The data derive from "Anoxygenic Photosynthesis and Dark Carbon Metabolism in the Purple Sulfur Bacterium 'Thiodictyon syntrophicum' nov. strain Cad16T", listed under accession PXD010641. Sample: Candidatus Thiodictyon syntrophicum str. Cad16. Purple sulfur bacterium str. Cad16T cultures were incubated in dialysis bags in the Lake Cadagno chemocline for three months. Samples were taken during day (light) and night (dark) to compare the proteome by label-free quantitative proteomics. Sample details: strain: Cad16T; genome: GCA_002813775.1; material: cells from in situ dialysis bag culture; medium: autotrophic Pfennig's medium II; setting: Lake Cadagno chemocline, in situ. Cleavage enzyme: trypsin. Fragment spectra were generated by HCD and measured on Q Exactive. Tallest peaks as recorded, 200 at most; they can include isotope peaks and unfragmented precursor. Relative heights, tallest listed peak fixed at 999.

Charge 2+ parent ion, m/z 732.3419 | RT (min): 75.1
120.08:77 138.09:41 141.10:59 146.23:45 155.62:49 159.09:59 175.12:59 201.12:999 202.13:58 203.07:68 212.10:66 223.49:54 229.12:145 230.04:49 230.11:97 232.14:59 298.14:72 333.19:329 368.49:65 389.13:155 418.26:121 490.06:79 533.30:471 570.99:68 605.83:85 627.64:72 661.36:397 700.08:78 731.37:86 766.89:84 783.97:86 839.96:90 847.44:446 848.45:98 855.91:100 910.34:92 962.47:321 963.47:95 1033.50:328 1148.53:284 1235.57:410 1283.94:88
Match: DLSDADWQSLTGR (secure, 99%)
PTMs: none; Monoisotopic mass: 1462.6688 Da; Explained intensity: 74%; Bonds covered: 10 of 12; From protein: Uncharacterized protein (THSYN_09055, A0A2K8U6B5); Position in protein: 295-307; Organism: Candidatus Thiodictyon
Annotation:
159.09 → immonium W
175.12 → y1
201.12 → a2
202.13 → a2 13C
203.07 → SD internal
229.12 → b2
232.14 → y2
298.14 → b3-H2O
333.19 → y3
389.13 → SDAD internal
533.30 → y5
661.36 → y6
847.44 → y7
848.45 → y7 13C
962.47 → y8
963.47 → y8 13C
1033.50 → y9
1148.53 → y10
1235.57 → y11